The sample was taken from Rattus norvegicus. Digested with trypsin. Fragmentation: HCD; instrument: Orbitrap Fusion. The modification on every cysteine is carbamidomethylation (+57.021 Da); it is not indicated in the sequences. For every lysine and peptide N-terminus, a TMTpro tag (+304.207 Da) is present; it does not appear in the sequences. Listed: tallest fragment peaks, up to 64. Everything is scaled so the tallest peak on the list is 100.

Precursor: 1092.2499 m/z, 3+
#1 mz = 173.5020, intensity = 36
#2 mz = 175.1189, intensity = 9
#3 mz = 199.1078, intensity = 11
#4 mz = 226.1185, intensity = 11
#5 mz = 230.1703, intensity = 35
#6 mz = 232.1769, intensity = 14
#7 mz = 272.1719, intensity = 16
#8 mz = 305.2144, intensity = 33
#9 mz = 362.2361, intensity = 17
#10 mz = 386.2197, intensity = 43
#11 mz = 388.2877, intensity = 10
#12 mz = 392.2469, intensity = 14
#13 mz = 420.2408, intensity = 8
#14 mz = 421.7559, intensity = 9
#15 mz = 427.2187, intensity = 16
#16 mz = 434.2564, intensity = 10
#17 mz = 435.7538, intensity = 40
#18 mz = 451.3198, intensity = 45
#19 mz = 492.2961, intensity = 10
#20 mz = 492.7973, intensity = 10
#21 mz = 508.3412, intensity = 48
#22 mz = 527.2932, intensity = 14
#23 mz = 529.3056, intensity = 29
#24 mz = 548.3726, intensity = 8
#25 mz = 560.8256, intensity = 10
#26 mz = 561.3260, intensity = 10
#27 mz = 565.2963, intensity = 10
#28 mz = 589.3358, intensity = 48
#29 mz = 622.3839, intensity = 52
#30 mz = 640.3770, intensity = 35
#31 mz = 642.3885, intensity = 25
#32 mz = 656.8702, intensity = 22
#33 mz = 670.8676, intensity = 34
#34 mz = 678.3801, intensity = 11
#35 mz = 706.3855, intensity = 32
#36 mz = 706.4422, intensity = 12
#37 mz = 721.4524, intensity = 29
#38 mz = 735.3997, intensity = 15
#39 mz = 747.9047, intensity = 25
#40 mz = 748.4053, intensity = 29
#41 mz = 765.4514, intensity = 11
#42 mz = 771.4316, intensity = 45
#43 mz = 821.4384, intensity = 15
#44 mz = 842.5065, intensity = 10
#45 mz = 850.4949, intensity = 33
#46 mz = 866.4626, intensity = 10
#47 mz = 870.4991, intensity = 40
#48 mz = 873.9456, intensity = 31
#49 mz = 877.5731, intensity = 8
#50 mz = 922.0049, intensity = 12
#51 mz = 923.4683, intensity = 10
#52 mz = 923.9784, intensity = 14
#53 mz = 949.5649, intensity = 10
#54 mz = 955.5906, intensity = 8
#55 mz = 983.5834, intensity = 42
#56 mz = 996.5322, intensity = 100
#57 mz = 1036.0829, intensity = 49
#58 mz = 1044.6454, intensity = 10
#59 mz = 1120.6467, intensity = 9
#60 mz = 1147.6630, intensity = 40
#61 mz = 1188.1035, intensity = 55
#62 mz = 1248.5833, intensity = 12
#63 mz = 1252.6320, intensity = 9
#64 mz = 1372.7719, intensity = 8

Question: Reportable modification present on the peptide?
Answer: No, none to report.

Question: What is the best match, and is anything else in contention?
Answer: SHIEVIHGYATFADGPQPTVEVNGK (high, 99%)

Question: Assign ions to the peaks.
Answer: 451.3198 -> y1; 508.3412 -> y2; 622.3839 -> y3; 721.4524 -> y4; 850.4949 -> y5; 949.5649 -> y6; 1147.6630 -> y8; 1372.7719 -> y10; 392.2469 -> b1; 529.3056 -> b2; 642.3885 -> b3; 771.4316 -> b4; 386.2197 -> b4²⁺; 870.4991 -> b5; 435.7538 -> b5²⁺; 983.5834 -> b6; 492.2961 -> b6²⁺; 1120.6467 -> b7; 560.8256 -> b7²⁺; 589.3358 -> b8²⁺; 670.8676 -> b9²⁺; 706.3855 -> b10²⁺; 923.4683 -> b14²⁺; 678.3801 -> y10-NH3²⁺; 923.9784 -> y15-NH3²⁺; 747.9047 -> b11-H2O²⁺; 821.4384 -> b12-H2O²⁺; 842.5065 -> a5; 955.5906 -> a6; 199.1078 -> internal-PT; 226.1185 -> internal-PQ; 427.2187 -> internal-PTVE; 305.2144 -> intact tag; 492.7973 -> b6²⁺ iso1; 561.3260 -> b7²⁺ iso1; 748.4053 -> b11-H2O²⁺ iso1

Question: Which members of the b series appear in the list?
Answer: b1, b2, b3, b4, b5, b6, b7, b8, b9, b10 and b14.

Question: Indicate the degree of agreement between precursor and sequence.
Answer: The calculated m/z equals 1092.2499; accordingly, the error equals 0.0 ppm.